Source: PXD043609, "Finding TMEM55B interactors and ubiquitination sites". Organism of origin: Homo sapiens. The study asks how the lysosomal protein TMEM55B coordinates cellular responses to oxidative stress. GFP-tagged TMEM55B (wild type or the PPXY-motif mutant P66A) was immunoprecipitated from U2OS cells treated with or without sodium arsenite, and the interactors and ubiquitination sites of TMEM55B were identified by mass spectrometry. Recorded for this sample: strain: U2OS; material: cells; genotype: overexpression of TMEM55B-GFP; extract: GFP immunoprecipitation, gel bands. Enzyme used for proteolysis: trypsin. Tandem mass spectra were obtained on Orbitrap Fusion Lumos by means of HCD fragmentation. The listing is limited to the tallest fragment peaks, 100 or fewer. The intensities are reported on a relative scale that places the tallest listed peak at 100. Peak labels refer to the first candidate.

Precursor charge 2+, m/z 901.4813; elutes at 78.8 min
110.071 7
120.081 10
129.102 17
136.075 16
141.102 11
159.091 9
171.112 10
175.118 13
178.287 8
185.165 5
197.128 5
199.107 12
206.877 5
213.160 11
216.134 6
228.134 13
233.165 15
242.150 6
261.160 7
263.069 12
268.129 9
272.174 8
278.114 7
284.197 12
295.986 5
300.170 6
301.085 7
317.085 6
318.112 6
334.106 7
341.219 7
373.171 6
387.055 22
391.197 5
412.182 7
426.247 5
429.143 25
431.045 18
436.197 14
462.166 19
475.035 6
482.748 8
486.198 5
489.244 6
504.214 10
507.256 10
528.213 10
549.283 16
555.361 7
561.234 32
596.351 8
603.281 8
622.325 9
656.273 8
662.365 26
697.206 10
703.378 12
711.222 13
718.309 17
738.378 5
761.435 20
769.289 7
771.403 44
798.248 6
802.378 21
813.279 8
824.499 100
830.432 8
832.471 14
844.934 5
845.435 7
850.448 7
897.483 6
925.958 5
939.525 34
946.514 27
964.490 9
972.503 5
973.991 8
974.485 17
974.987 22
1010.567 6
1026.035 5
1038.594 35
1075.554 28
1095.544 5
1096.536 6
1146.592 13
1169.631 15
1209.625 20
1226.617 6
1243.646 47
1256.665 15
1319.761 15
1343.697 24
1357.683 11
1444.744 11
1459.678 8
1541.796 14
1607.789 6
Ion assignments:
y8 824.499
y15^2 771.403
y10 1038.594
y9 939.525
y13 1343.697
y11 1169.631
a2 233.165
y12 1256.665
y15 1541.796
y1 175.118
y14 1444.744
imm. F 120.081
int PTSSM 504.214
int PTSSMV 603.281
y5 555.361
b2 261.160
y16^2 13C 845.435
int PTSS 373.171
y16^2 844.934
Sequence: LFPTSSMVDPATGPLLR (very strong)
Mods: none | Chemical formula: C81H132N20O24S | Calculated monoisotopic mass: 1800.9444 Da | Backbone bonds with an ion: 11 of 16 | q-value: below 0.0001 | Protein: Regulating synaptic membrane exocytosis protein 4 (RIMS4, Q9H426) | Location: 235-251 | Precursor neutral mass: 1800.948 Da